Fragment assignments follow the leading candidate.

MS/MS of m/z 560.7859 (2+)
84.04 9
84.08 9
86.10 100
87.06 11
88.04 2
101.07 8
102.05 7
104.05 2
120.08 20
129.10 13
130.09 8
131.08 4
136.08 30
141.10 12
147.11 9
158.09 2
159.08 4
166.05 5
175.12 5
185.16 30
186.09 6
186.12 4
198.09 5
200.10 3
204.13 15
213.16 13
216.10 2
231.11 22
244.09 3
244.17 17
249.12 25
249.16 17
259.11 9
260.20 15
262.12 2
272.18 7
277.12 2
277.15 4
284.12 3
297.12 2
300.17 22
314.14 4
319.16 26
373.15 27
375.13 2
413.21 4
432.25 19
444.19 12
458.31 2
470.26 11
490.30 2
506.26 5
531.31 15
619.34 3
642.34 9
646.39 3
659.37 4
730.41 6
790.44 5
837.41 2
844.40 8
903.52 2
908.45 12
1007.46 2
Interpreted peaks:
- 84.04: immonium E-H2O
- 84.08: immonium K-NH3
- 86.10: immonium L/I
- 87.06: immonium N
- 101.07: immonium Q
- 102.05: a1
- 120.08: immonium F
- 129.10: y1-H2O
- 130.09: y1-NH3
- 147.11: y1
- 158.09: internal-NA-CO
- 185.16: internal-VI-CO
- 186.09: internal-NA
- 200.10: internal-AQ
- 213.16: internal-VI
- 249.12: a2
- 259.11: b2-H2O
- 262.12: internal-FN
- 277.12: b2
- 314.14: internal-NAQ
- 319.16: y2
- 373.15: b3-H2O
- 413.21: internal-NAQV
- 432.25: y3
- 444.19: b4-H2O
- 531.31: y4
- 642.34: y5-NH3
- 659.37: y5
- 730.41: y6
Sequence: EFNAQVID[+57.0215]K
Probability: 0.75
Neutral mass: 1119.557 Da

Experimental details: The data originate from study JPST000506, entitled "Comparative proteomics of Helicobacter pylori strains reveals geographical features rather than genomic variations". Sample conditions: organism: Helicobacter pylori. The sample was digested using trypsin.